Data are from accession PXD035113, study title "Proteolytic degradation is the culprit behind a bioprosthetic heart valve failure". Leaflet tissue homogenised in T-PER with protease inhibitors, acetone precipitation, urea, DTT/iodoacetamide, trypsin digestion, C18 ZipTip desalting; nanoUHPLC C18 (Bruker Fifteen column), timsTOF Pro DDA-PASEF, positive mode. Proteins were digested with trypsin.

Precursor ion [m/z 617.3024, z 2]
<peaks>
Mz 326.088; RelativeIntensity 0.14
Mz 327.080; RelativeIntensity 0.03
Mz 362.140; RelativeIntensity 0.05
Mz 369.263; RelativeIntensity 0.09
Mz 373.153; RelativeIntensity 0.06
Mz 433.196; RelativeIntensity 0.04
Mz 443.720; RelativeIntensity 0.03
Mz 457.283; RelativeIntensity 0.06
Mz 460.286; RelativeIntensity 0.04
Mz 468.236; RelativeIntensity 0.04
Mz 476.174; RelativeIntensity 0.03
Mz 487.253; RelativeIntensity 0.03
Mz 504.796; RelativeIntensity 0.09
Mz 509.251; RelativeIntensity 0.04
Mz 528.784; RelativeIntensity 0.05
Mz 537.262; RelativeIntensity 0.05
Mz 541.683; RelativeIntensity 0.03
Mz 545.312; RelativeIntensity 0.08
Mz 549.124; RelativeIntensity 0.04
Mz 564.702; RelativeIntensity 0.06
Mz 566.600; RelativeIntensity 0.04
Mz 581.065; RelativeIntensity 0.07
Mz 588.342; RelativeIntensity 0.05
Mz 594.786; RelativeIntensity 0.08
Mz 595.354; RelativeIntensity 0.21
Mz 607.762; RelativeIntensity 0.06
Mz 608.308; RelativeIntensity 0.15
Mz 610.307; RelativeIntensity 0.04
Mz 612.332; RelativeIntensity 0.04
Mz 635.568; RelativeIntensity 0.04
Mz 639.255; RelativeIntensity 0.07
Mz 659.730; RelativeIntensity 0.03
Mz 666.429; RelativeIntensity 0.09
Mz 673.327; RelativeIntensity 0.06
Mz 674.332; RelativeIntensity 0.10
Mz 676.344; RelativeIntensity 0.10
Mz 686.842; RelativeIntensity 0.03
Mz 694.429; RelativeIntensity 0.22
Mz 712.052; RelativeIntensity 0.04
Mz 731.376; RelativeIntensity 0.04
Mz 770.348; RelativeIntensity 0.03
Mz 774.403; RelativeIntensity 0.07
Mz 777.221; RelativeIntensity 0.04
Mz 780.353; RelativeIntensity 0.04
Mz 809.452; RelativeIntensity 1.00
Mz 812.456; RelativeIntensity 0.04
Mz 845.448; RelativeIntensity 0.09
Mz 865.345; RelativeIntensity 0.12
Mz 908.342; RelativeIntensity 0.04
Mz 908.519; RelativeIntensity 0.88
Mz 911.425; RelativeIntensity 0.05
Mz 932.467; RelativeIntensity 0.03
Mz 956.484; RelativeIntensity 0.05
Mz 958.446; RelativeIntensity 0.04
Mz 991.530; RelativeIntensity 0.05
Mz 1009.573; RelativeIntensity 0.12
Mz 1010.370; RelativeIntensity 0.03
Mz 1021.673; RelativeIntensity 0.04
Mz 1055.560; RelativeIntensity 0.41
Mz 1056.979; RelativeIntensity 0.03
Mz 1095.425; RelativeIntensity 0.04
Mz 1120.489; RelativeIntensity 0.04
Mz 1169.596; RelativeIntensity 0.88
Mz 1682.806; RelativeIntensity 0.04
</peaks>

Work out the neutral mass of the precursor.
1232.590 Da, found by subtracting 1.00728 from the m/z and multiplying the difference by 2.

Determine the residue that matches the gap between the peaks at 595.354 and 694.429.
A difference of 99.075 is observed; it matches valine (V), residue mass 99.068.

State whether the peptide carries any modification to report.
Yes (oxidation on M9 and carbamidomethylation on C10).

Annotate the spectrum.
326.088 y2; 639.255 y5; 865.345 y7; 369.263 b3; 595.354 b5; 694.429 b6; 809.452 b7; 908.519 b8; 1055.560 b9; 666.429 a6; 608.308 prec-H2O 2+; 362.140 internal DVM[Oxidation]

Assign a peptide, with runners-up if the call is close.
LVRPEVDVM[Oxidation]C[Carbamidomethyl], 99%

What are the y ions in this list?
y2, y5 and y7.

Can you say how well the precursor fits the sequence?
m/z (calc) = 617.3019; error = +0.7 ppm.

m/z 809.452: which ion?
m/z 809.452 is due to b7, that is, the first 7 residues (LVRPEVD), charge 1+.